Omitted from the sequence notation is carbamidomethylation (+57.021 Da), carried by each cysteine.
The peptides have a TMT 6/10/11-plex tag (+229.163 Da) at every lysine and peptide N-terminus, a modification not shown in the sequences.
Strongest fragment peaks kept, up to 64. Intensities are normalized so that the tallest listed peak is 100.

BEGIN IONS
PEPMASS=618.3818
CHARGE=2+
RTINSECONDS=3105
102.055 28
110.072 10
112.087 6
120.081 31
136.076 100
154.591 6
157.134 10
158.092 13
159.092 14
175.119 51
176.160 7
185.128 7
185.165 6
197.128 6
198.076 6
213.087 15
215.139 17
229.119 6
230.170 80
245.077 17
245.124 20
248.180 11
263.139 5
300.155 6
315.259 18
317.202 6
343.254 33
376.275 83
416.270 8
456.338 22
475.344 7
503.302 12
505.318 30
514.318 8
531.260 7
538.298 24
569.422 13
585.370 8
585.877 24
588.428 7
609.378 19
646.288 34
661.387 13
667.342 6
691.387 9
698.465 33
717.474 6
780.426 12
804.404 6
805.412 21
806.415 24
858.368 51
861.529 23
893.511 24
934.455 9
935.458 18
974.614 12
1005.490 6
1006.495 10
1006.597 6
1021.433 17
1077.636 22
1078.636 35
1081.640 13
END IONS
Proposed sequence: LLIEYLSR
Chance of being right: 0.99
Runners-up: nothing close
Mods: only the fixed ones
Formula: C55[13C]4H99N12[15N]O15
Monoisotopic mass: 1234.7488 Da
Intensity explained: 44%
Bond coverage: 7 of 7
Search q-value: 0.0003
Observed mass: 1234.749 Da
Fragment annotation: imm. E (102.055), imm. R-NH3 (112.087), imm. Y (136.076), y1-NH3+ (158.092), y1+ (175.119), cleaved tag (230.170), y2-NH3+ (245.124), a1+ (315.259), b1+ (343.254), b2+ (456.338), y4+ (538.298), b3+ (569.422), parent-H2O++ (609.378), y5+ (667.342), b4+ (698.465), y6+ (780.426), b5+ (861.529), y7+ (893.511), b6+ (974.614)

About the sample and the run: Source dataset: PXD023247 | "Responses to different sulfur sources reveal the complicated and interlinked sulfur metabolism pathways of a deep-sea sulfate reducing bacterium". The material is from Oceanidesulfovibrio marinus. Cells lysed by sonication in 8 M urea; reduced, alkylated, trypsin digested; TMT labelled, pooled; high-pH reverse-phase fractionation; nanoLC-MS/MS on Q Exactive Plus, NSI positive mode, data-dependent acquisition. Sample details: run type: fraction series; strain: CS1; material: cells. Digestion protease: trypsin. Instrument: Q Exactive Plus; fragmentation: HCD.